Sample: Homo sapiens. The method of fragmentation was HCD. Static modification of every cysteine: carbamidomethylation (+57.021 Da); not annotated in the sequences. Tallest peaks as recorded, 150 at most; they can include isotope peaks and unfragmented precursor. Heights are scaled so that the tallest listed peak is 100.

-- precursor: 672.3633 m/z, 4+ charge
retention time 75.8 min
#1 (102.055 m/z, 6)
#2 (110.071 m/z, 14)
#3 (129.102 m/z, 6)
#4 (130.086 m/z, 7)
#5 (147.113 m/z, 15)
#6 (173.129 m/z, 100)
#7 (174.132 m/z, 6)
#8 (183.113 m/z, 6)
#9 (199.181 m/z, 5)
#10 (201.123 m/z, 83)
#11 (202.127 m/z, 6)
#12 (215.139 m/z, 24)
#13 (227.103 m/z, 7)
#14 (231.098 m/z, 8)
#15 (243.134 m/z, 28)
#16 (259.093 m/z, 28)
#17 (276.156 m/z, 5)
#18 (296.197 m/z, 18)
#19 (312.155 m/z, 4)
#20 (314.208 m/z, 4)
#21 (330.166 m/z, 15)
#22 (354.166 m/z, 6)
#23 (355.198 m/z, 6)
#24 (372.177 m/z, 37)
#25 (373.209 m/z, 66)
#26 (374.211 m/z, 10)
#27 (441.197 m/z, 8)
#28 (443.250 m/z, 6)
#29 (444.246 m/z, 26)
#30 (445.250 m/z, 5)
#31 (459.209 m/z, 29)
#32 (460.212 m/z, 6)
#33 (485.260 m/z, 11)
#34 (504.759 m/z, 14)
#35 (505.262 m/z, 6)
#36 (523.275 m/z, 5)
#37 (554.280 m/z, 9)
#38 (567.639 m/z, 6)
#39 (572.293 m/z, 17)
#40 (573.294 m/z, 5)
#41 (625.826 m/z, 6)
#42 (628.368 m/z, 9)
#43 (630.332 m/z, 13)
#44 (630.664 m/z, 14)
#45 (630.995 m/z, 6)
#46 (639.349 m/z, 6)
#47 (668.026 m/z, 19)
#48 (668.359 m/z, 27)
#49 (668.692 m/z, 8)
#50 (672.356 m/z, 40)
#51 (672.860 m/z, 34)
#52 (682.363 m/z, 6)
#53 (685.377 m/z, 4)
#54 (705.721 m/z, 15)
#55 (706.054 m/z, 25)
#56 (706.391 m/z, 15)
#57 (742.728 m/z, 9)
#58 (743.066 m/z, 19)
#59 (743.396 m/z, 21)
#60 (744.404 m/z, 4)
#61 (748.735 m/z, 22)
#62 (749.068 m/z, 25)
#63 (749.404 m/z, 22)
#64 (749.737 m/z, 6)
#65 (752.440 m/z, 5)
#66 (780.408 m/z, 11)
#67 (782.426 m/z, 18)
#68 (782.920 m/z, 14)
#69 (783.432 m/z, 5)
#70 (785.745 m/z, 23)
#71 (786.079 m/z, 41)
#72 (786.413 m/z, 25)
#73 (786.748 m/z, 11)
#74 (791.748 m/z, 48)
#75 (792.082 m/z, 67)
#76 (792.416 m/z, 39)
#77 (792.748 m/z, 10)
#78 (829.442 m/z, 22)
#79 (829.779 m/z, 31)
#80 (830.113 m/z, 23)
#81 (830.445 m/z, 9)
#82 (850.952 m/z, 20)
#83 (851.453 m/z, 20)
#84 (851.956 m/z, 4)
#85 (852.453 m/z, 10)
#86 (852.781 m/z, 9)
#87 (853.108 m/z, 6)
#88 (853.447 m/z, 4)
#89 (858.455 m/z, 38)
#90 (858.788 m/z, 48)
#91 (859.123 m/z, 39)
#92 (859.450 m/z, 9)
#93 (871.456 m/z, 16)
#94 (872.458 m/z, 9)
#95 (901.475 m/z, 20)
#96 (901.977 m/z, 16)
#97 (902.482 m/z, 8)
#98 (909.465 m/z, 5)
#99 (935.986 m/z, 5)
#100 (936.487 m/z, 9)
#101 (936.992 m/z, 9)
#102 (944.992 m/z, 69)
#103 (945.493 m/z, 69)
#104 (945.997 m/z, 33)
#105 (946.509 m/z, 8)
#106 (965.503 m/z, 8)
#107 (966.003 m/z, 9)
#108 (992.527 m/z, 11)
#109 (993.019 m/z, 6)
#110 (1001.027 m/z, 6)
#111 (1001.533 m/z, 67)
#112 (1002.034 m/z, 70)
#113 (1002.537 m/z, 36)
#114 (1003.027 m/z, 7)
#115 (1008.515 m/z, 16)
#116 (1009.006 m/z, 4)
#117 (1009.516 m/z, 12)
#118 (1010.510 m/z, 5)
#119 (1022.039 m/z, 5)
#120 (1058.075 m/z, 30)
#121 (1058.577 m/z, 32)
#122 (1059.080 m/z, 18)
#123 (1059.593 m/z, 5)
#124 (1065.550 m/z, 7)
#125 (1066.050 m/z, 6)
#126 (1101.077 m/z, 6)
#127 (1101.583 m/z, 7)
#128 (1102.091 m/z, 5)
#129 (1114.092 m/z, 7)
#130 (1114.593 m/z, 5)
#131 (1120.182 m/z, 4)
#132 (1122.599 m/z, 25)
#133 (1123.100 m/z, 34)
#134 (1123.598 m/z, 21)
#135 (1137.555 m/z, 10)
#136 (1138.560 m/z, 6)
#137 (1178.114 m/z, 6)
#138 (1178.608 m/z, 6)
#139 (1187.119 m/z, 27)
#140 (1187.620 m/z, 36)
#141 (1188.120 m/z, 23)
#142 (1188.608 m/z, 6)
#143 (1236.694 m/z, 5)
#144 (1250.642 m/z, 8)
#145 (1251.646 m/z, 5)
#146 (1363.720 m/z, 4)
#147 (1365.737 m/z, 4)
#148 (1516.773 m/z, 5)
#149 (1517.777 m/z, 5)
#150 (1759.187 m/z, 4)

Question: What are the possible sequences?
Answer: ISIEEIISTHSLLLEHQDAIAPEK
Confidence: confident, 99%
Other contenders: none

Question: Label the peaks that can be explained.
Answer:
102.055  imm. E
110.071  imm. H
129.102  y1-H2O
130.086  y1-NH3
147.113  y1
173.129  a2
174.132  a2 13C
183.113  b2-H2O
201.123  b2
202.127  b2 13C
215.139  internal-IE-CO
227.103  internal-PE
231.098  internal-EE-CO
243.134  internal-IE
259.093  internal-EE
276.156  y2
296.197  b3-H2O
312.155  internal-SIE-H2O
314.208  b3
330.166  internal-SIE
354.166  internal-IEE-H2O
355.198  y3-H2O
372.177  internal-IEE
373.209  y3
374.211  y3 13C
443.250  b4
444.246  y4
445.250  y4 13C
459.209  internal-SIEE
460.212  internal-SIEE 13C
485.260  internal-IEEI
504.759  y9²⁺
505.262  y9²⁺ 13C
554.280  b5-H2O
567.639  y15³⁺
572.293  b5
573.294  b5 13C
625.826  y11²⁺
628.368  y6
630.332  y17³⁺
630.664  y17³⁺ 13C
630.995  y17³⁺ 13C2
668.026  y18³⁺
668.359  y18³⁺ 13C
668.692  y18³⁺ 13C2
682.363  y12²⁺
685.377  b6
705.721  y19³⁺
706.054  y19³⁺ 13C
706.391  y19³⁺ 13C2
748.735  y20³⁺
749.068  y20³⁺ 13C
749.404  y20³⁺ 13C2
749.737  y20³⁺ 13C3
782.426  y14²⁺
791.748  y21³⁺
792.082  y21³⁺ 13C
792.416  y21³⁺ 13C2
792.748  y21³⁺ 13C3
829.442  y22³⁺
829.779  y22³⁺ 13C
830.113  y22³⁺ 13C2
830.445  y22³⁺ 13C3
850.952  y15²⁺
851.453  y15²⁺ 13C
851.956  y15²⁺ 13C2
858.455  y23³⁺
858.788  y23³⁺ 13C
859.123  y23³⁺ 13C2
859.450  y23³⁺ 13C3
871.456  y8
872.458  y8 13C
901.475  y16²⁺
901.977  y16²⁺ 13C
902.482  y16²⁺ 13C2
935.986  y17-H2O²⁺
936.487  y17-NH3²⁺
936.992  y17-NH3²⁺ 13C
944.992  y17²⁺
945.493  y17²⁺ 13C
945.997  y17²⁺ 13C2
992.527  y18-H2O²⁺
1001.533  y18²⁺
1002.034  y18²⁺ 13C
1002.537  y18²⁺ 13C2
1008.515  y9
1009.516  y9 13C
1058.075  y19²⁺
1058.577  y19²⁺ 13C
1059.080  y19²⁺ 13C2
1065.550  b19²⁺
1066.050  b19²⁺ 13C
1114.092  y20-NH3²⁺
1114.593  y20-NH3²⁺ 13C
1122.599  y20²⁺
1123.100  y20²⁺ 13C
1123.598  y20²⁺ 13C2
1137.555  y10
1138.560  y10 13C
1178.114  y21-H2O²⁺
1178.608  y21-H2O²⁺ 13C
1187.119  y21²⁺
1187.620  y21²⁺ 13C
1188.120  y21²⁺ 13C2
1250.642  y11
1251.646  y11 13C
1363.720  y12

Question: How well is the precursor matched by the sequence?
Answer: The m/z should be 672.3629 in theory, so the error is +0.6 ppm.